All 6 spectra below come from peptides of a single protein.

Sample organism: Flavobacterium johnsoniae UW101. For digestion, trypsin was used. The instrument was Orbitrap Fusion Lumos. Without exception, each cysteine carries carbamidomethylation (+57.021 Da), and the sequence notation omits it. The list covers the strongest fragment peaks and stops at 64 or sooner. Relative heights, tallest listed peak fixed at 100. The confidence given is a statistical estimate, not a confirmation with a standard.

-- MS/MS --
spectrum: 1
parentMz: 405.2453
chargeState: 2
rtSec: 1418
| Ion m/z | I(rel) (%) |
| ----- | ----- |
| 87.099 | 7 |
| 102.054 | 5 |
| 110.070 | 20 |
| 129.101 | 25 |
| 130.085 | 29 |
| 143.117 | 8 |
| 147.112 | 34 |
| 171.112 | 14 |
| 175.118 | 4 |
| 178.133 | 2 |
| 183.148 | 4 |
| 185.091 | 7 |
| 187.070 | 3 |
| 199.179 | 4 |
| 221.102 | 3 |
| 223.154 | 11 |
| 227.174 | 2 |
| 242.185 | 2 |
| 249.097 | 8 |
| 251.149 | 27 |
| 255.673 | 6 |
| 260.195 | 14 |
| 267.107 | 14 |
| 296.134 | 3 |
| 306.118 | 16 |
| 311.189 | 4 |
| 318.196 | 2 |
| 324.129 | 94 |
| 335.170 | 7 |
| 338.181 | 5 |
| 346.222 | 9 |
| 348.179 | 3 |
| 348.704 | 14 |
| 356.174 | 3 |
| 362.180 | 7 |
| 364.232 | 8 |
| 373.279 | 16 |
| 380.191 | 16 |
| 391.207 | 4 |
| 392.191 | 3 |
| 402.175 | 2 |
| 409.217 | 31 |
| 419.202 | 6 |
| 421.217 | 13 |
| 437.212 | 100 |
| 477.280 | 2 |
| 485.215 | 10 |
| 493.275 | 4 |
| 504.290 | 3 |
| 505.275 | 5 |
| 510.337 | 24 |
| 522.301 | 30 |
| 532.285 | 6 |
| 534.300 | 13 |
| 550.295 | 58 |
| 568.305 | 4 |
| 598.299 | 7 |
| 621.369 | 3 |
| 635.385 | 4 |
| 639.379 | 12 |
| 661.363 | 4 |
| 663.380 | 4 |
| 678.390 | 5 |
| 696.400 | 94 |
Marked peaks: 102.054: imm. E; 110.070: imm. H; 129.101: y1-H2O; 130.085: y1-NH3; 143.117: a2; 147.112: y1; 171.112: b2; 187.070: internal GE; 199.179: internal LL-CO; 223.154: internal HL-CO; 227.174: internal LL; 242.185: y2-H2O; 249.097: internal EH-H2O; 251.149: internal HL; 255.673: y4 2+; 260.195: y2; 267.107: internal EH; 306.118: internal GEH-H2O; 311.189: y5-H2O 2+; 324.129: internal GEH; 348.704: y6 2+; 362.180: internal EHL-H2O; 364.232: internal HLL; 373.279: y3; 380.191: internal EHL; 409.217: a4; 419.202: b4-H2O; 437.212: b4; 493.275: internal EHLL; 510.337: y4; 522.301: a5; 532.285: b5-H2O; 550.295: b5; 621.369: y5-H2O; 635.385: a6; 639.379: y5; 663.380: b6; 678.390: y6-H2O; 696.400: y6
Candidate: LGEHLLK
Confidence: high, 99%

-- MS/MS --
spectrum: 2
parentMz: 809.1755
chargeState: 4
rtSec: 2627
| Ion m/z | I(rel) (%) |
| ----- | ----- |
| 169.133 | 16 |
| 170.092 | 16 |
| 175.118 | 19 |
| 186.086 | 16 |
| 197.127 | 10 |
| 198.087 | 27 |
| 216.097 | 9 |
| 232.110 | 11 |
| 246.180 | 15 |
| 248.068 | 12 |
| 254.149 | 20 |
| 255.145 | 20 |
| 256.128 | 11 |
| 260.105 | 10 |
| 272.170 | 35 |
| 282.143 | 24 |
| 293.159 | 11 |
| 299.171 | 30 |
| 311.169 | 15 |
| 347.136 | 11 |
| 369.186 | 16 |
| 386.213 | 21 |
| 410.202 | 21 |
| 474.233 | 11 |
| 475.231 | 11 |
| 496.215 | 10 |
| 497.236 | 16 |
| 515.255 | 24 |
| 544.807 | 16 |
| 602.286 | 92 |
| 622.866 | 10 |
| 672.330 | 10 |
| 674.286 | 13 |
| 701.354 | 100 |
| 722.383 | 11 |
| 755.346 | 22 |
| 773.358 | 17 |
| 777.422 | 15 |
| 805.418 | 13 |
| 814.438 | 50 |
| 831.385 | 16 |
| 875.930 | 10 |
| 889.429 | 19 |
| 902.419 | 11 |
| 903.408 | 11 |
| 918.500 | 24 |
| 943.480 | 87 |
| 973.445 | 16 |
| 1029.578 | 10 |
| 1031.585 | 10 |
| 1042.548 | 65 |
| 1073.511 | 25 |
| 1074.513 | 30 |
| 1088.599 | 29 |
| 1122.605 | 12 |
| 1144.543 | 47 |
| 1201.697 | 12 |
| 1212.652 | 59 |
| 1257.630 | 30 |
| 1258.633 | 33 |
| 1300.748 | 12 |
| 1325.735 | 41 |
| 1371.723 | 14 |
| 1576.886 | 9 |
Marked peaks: 169.133: internal PV-CO; 175.118: y1; 186.086: b2; 197.127: internal PV; 198.087: internal QS-H2O; 216.097: internal QS; 232.110: internal CV-CO; 248.068: internal SC; 255.145: y2-NH3; 260.105: internal CV; 272.170: y2; 282.143: b3-NH3; 299.171: b3; 347.136: internal SCV; 369.186: y3-NH3; 386.213: y3; 410.202: b4-NH3; 496.215: internal KDDH; 497.236: b5-NH3; 515.255: y4; 602.286: y5; 674.286: b6; 701.354: y6; 755.346: b7-H2O; 773.358: b7; 814.438: y7; 889.429: b16-H2O 2+; 902.419: b8-H2O; 943.480: y8; 973.445: b9-H2O; 1042.548: y9; 1212.652: y11; 1325.735: y12
Candidate: QGIQSCVFAPVIKDDHLLGIVELVSENPR
Confidence: high, 99%

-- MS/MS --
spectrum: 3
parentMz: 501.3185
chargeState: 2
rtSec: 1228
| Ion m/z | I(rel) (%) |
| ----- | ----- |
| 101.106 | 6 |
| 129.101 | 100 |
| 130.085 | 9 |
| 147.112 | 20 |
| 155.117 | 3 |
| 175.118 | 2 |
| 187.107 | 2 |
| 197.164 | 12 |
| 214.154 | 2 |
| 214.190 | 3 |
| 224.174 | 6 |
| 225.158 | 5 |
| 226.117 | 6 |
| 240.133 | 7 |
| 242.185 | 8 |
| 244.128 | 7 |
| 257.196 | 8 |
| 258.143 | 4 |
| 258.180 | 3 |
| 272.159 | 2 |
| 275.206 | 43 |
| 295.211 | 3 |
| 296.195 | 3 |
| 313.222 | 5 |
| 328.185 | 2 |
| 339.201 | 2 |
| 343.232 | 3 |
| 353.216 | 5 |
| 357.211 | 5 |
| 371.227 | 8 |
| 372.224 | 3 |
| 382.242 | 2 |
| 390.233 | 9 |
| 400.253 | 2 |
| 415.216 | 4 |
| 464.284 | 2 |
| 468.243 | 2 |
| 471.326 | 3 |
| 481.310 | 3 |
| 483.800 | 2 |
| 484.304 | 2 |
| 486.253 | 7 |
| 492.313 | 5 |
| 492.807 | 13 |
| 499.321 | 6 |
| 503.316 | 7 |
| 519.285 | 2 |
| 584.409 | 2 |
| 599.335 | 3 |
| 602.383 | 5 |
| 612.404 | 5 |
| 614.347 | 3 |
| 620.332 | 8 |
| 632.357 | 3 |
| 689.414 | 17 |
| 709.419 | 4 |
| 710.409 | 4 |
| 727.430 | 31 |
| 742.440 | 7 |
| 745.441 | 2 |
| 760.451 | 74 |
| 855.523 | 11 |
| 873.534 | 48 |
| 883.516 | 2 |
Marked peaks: 101.106: a1; 129.101: y1-H2O; 130.085: y1-NH3; 147.112: y1; 187.107: internal SV; 214.190: a2; 224.174: b2-H2O; 225.158: b2-NH3; 240.133: internal ASV-H2O; 242.185: b2; 244.128: internal DK; 257.196: y2-H2O; 258.143: internal ASV; 258.180: y2-NH3; 272.159: internal LAS; 275.206: y2; 295.211: b3-H2O; 296.195: b3-NH3; 313.222: b3; 328.185: internal VLD; 357.211: internal LDK; 371.227: internal LASV; 372.224: y3-H2O; 382.242: b4-H2O; 390.233: y3; 400.253: b4; 415.216: internal SVLD; 471.326: a5; 481.310: b5-H2O; 492.313: precursor-H2O 2+; 492.807: precursor-NH3 2+; 499.321: b5; 503.316: y4; 584.409: a6; 602.383: y5; 612.404: b6; 689.414: y6; 709.419: b7-H2O; 710.409: b7-NH3; 727.430: b7; 742.440: y7-H2O; 760.451: y7; 855.523: b8; 873.534: y8
Candidate: KLASVLDKK
Confidence: high, 99%

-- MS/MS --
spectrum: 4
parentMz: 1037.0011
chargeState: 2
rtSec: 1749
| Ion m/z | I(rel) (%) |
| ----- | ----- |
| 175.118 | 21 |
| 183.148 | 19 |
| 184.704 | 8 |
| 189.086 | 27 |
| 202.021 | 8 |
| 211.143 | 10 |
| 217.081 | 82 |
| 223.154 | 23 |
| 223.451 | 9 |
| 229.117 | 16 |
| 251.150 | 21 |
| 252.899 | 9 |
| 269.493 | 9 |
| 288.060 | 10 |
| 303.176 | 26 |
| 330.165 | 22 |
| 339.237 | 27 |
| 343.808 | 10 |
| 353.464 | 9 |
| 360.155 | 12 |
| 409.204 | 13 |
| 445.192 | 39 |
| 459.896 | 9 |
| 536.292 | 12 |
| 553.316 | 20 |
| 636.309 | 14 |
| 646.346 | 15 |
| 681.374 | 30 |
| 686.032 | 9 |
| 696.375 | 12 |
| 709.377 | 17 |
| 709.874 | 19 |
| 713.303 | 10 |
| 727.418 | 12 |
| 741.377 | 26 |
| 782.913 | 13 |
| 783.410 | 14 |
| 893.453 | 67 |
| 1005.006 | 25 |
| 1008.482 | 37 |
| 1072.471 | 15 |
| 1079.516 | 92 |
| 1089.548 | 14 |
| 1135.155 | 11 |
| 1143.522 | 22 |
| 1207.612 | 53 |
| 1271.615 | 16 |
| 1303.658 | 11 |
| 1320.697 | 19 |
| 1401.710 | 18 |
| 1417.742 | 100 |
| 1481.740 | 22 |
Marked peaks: 175.118: y1; 189.086: a2; 217.081: b2; 303.176: y2; 330.165: b3; 339.237: internal PLK; 360.155: internal DFP; 445.192: b4; 536.292: y4-NH3; 553.316: y4; 636.309: y10 2+; 681.374: y5; 709.377: y12-CH4SO 2+; 709.874: y12-CH4SO 2+ M+1; 741.377: y12 2+; 893.453: y7-CH4SO; 1005.006: precursor-CH4SO 2+; 1008.482: y8-CH4SO; 1072.471: y8; 1079.516: y9-CH4SO; 1143.522: y9; 1207.612: y10-CH4SO; 1271.615: y10; 1320.697: y11-CH4SO; 1417.742: y12-CH4SO; 1481.740: y12
Candidate: SELDFPLKADM[Oxidation]EQHIQR
Confidence: high, 99%

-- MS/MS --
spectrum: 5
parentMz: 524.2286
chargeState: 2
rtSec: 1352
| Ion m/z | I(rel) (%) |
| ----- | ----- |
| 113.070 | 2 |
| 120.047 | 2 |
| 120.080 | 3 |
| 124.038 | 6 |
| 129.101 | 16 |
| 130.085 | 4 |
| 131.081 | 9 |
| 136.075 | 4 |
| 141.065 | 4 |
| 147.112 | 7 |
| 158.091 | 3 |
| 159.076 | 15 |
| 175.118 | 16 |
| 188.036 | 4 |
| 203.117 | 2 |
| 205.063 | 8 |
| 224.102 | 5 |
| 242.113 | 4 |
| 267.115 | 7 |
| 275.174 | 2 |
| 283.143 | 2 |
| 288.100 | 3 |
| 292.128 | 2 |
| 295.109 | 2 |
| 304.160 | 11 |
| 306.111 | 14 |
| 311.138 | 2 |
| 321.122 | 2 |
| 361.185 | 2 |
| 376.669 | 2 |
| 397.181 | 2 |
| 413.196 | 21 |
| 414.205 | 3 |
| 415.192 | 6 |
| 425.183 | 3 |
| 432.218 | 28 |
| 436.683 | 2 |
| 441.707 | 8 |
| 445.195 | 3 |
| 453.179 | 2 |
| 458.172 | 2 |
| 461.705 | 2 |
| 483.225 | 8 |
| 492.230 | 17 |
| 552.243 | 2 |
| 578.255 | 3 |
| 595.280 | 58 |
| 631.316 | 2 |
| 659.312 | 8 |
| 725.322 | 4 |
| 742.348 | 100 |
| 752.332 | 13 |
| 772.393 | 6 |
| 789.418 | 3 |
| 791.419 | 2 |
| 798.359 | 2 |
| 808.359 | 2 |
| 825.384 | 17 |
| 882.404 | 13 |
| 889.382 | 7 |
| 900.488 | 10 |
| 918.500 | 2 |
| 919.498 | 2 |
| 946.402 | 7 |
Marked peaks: 120.080: imm. F; 131.081: a2; 136.075: imm. Y; 141.065: b2-H2O; 158.091: y1-NH3; 159.076: b2; 175.118: y1; 205.063: internal GM[Oxidation]; 242.113: b3-CH4SO; 267.115: internal M[Oxidation]F-CO; 283.143: internal FY-CO; 288.100: b3-H2O; 292.128: internal YQ; 295.109: internal M[Oxidation]F; 304.160: y2; 306.111: b3; 311.138: internal FY; 413.196: y6-CH4SO 2+; 414.205: y3-H2O; 415.192: y3-NH3; 425.183: a4; 432.218: y3; 436.683: y6-NH3 2+; 445.195: y6 2+; 453.179: b4; 458.172: internal M[Oxidation]FY; 492.230: precursor-CH4SO 2+; 552.243: b5-CH4SO; 578.255: y4-NH3; 595.280: y4; 725.322: y5-NH3; 742.348: y5; 825.384: y6-CH4SO; 882.404: y7-CH4SO; 889.382: y6; 946.402: y7
Candidate: TGM[Oxidation]FYQER
Confidence: high, 99%

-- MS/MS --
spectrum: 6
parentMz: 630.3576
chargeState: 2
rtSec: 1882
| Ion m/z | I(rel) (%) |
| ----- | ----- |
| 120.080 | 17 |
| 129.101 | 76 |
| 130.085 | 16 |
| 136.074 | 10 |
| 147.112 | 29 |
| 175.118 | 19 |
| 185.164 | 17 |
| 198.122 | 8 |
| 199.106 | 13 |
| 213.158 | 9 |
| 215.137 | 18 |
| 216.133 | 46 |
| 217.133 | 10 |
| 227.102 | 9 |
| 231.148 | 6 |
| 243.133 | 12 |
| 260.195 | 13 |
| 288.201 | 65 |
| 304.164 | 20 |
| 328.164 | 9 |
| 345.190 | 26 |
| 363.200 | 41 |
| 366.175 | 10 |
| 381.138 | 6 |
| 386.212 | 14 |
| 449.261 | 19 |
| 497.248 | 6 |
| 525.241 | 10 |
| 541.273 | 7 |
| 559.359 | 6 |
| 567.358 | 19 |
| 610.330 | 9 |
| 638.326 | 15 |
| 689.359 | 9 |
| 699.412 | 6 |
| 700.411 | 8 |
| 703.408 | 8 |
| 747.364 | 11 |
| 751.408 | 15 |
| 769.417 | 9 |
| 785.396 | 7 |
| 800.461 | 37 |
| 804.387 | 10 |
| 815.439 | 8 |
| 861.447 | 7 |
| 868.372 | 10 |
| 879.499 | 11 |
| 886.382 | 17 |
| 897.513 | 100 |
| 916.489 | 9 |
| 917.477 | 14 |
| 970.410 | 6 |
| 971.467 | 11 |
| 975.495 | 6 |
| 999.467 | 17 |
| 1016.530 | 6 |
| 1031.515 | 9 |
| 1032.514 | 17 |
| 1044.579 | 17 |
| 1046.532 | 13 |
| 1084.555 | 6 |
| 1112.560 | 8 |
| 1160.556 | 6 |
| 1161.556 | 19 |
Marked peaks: 120.080: imm. F; 129.101: y1-H2O; 130.085: y1-NH3; 147.112: y1; 198.122: b2-H2O; 199.106: b2-NH3; 216.133: b2; 260.195: y2; 345.190: b3-H2O; 363.200: b3; 449.261: y8 2+; 525.241: internal PPGSW; 541.273: internal PGSWI; 559.359: y4; 638.326: internal PPGSWI; 703.408: y6; 800.461: y7; 879.499: y8-H2O; 897.513: y8; 1044.579: y9
Candidate: SKFPPGSWILK
Confidence: high, 99%
Another precursor seems to contribute: ELVLDHLYEK, 2+, precursor 629.83. Ions: 243.133: b2; 689.359: y5; 804.387: y6; 1016.530: y8; 1112.560: b9

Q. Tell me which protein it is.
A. GAF domain-containing protein (Fjoh_4927, A5FA41).

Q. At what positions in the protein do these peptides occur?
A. SKFPPGSWILK (204-214), LGEHLLK (337-343), QGIQSCVFAPVIKDDHLLGIVELVSENPR (344-372), SELDFPLKADMEQHIQR (509-525), TGMFYQER (559-566), KLASVLDKK (579-587).

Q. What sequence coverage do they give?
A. They cover 10% of the protein, 81 of its 789 residues.